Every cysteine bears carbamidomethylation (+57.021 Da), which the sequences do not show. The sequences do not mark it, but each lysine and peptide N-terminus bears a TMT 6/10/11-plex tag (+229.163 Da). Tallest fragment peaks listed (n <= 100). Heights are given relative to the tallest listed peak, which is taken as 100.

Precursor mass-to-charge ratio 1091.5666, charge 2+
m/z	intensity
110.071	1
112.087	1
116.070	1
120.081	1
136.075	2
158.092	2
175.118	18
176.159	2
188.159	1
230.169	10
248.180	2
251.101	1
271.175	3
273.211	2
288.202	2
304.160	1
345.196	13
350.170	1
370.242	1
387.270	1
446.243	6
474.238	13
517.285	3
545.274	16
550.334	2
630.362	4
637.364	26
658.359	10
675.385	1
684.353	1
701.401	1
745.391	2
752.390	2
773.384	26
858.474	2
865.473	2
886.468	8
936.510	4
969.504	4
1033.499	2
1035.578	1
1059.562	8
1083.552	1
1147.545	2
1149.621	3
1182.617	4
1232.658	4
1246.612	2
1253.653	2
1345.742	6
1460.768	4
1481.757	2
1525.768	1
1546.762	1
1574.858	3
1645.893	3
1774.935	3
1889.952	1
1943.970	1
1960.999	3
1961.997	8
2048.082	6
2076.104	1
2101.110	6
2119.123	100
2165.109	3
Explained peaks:
- 112.09: imm R-NH3
- 136.08: imm Y
- 158.09: y1-NH3
- 175.12: y1
- 230.17: cleaved tag
- 251.10: int SY
- 271.18: y2-NH3
- 288.20: y2
- 345.20: b1
- 350.17: int SYV
- 370.24: y3-NH3
- 387.27: y3
- 446.24: a2
- 474.24: b2
- 545.27: b3
- 550.33: y4
- 630.36: a4
- 637.36: y5
- 658.36: b4
- 745.39: a5
- 752.39: y6
- 773.38: b5
- 858.47: a6
- 865.47: y7
- 886.47: b6
- 936.51: y8
- 969.50: b7-CH4SO
- 1033.50: b7
- 1035.58: y9
- 1059.56: parent-CH4SO(2+)
- 1083.55: b8-CH4SO
- 1147.55: b8
- 1149.62: y10
- 1182.62: b9-CH4SO
- 1232.66: y11-CH4SO
- 1246.61: b9
- 1253.65: b10-CH4SO
- 1345.74: y12-CH4SO
- 1460.77: y13-CH4SO
- 1481.76: b12-CH4SO
Possible identities: {"DEAIDLM[+15.9949]NVALDSYVIR": "very high"}
Modifications: oxidation on M7
Chemical formula: C92[13C]4H157N22[15N]O32S
Calculated mass: 2181.1190 Da
Bonds covered: 16 of 16
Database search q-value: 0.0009
Species: Nematostella vectensis
Precursor neutral mass: 2181.119 Da
Residues whose order the peaks leave open: none

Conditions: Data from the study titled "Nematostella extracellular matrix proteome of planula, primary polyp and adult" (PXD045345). The sample material stems from Nematostella vectensis. Sample details: material: decellularized mesoglea (extracellular matrix). The peptides result from digestion with trypsin. Measured on Q Exactive.